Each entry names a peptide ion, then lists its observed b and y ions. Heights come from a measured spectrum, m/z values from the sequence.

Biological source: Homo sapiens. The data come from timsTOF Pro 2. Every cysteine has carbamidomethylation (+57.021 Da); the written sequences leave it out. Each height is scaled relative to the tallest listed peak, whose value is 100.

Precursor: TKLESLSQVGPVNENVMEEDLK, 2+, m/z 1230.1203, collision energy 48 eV
504.27 100 y4+
633.31 58 y5+
672.39 14 b6+
764.35 91 y6+
887.48 50 b8+
1043.57 67 b10+

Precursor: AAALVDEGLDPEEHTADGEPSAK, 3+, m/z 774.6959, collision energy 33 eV
327.20 51 b4+
402.23 33 y4+
426.27 73 b5+
541.30 47 b6+
670.34 22 b7+
684.31 80 y13++
703.33 28 y7+
741.82 25 y14++
798.36 33 y15++
826.87 43 y16++
840.45 35 b9+
948.91 100 y18++
955.47 24 b10+
998.44 34 y19++
1054.98 7 y20++
1090.50 44 y21++
1367.61 39 y13+

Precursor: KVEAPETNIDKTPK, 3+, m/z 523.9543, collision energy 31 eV
244.17 70 y2+
428.25 72 b4+
458.76 80 y8++
473.31 52 y4+
523.28 86 y9++
525.30 91 b5+
549.28 47 b10++
571.81 82 y10++
588.34 100 y5+
607.32 75 y11++
613.32 75 b11++
654.35 92 b6+
663.85 71 b12++
701.42 43 y6+
712.38 6 b13++
755.39 45 b7+
869.44 54 b8+
916.51 44 y8+
1142.61 93 y10+

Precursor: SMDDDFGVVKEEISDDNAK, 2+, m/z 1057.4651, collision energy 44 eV
334.11 86 b3+
447.22 85 y4+
564.16 17 b5+
762.36 98 y7+
867.32 50 b8+
891.41 93 y8+
1020.45 53 y9+
1247.61 100 y11+

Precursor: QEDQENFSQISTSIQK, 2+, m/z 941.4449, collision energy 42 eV
258.11 87 b2+
373.14 63 b3+
388.26 54 y3+
475.29 63 y4+
576.34 66 y5+
630.24 63 b5+
663.37 52 y6+
744.28 41 b6+
776.45 29 y7+
891.35 40 b7+
904.51 47 y8+
978.38 37 b8+
991.54 100 y9+
1138.61 34 y10+
1219.52 17 b10+

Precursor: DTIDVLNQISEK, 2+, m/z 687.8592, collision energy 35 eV
217.08 71 b2+
445.19 34 b4+
476.27 46 y4+
544.26 100 b5+
604.33 15 y5+
718.37 43 y6+
771.39 28 b7+
831.46 45 y7+
930.53 53 y8+
1045.55 56 y9+
1099.56 7 b10+
1228.61 26 b11+

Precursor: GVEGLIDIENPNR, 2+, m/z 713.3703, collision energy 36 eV
289.16 10 y2+
343.16 34 b4+
386.21 44 y3+
456.25 47 b5+
500.26 27 y4+
569.33 47 b6+
629.30 66 y5+
684.36 39 b7+
742.38 43 y6+
797.44 25 b8+
857.41 100 y7+
926.48 22 b9+
970.50 53 y8+
1040.53 19 b10+
1083.58 26 y9+
1140.60 19 y10+
1251.62 32 b12+
1269.64 22 y11+

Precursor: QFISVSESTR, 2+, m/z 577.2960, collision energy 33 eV
276.13 37 b2+
363.20 42 y3+
389.22 35 b3+
476.25 38 b4+
492.24 77 y4+
579.27 42 y5+
678.34 100 y6+
765.37 80 y7+
878.43 31 b8+
878.46 31 y8+
1025.53 23 y9+

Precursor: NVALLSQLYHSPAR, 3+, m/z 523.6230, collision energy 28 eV
285.16 24 b3+
398.24 18 b4+
422.23 29 y7++
430.24 67 y4+
511.32 21 b5+
529.77 38 y9++
567.30 51 y5+
570.31 26 b10++
586.31 58 y10++
642.86 44 y11++
678.38 100 y12++
730.36 56 y6+
843.45 39 y7+
971.51 9 y8+
1058.54 9 y9+
1171.62 35 y10+

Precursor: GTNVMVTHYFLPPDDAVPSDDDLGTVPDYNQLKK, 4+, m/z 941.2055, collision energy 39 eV
904.44 100 y16++
952.97 27 y17++
1002.50 92 y18++
1005.54 56 y8+
1150.54 37 b10+
1201.57 77 y22++
1250.10 59 y23++
1263.62 38 b11+

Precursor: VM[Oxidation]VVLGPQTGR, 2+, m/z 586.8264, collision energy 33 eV
247.11 44 b2+
346.18 100 b3+
445.25 31 b4+
461.25 21 y4+
558.30 41 y5+
558.33 36 b5+
615.32 59 y6+
615.35 34 b6+
728.40 69 y7+
827.47 46 y8+
926.54 36 y9+
1073.58 28 y10+

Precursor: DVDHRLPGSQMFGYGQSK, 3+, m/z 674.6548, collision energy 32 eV
368.69 88 b6++
417.22 100 b7++
459.21 59 y8++
553.27 68 b10++
582.29 84 y5+
618.79 72 b11++
623.29 67 b5+
639.31 91 y6+
643.80 80 y12++
736.37 34 b6+
786.38 83 y7+
977.48 37 b9+
1045.48 23 y9+
1105.54 57 b10+
1132.51 5 y10+

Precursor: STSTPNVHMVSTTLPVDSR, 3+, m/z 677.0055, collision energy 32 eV
476.25 34 y4+
573.30 100 y5+
671.84 53 y12++
686.38 40 y6+
687.33 35 b7+
778.40 57 y14++
787.43 40 y7+
826.92 40 b16++
826.92 83 y15++
877.45 53 y16++
888.48 30 y8+
920.96 59 y17++
955.43 32 b9+
975.51 48 y9+
1074.58 4 y10+
1205.62 22 y11+
1343.63 29 b13+

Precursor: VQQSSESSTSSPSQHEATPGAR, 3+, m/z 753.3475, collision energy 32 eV
501.28 45 y5+
575.78 100 y11++
713.34 88 y14++
756.86 6 y15++
800.37 57 y16++
838.42 59 y8+
864.89 46 y17++
908.41 40 y18++
951.92 36 y19++
1015.95 93 y20++